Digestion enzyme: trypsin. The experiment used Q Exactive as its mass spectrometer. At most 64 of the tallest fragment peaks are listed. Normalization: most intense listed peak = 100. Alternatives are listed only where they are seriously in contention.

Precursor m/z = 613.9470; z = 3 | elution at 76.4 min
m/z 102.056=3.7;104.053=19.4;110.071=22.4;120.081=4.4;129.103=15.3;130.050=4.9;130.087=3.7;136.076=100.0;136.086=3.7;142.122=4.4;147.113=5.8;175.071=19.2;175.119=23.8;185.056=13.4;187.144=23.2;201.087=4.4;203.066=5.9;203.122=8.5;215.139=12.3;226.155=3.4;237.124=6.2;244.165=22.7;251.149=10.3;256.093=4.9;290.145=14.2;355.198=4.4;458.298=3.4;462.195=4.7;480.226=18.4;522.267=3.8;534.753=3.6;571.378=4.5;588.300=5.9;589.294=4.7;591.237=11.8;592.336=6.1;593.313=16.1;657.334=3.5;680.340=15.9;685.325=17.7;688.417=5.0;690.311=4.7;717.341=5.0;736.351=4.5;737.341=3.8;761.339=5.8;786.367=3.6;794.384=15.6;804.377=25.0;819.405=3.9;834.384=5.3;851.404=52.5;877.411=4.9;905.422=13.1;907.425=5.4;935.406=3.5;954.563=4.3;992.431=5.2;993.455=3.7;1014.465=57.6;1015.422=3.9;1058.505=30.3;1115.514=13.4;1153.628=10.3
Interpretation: IHGVDYYGMSETNEPK
Conf.: 0.99
Other candidates: -
PTMs: none
Monoisotopic mass: 1838.8145 Da
Error: +2.5 ppm
Intensity explained: 38%
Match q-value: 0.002
Measured neutral mass: 1838.819 Da
Residues whose order the peaks leave open: I1-H2, G3-D5, T12-E14
Peak annotations: 102.056 immonium E; 104.053 immonium M; 110.071 immonium H; 129.103 y1-H2O; 130.087 y1-NH3; 136.076 immonium Y; 147.113 y1; 226.155 y2-H2O; 244.165 y2; 251.149 b2; 355.198 y3-H2O; 522.267 b5; 588.300 y5; 657.334 a6; 685.325 b6; 717.341 y6; 786.367 y7-H2O; 804.377 y7; 905.422 b8; 935.406 y8; 992.431 y9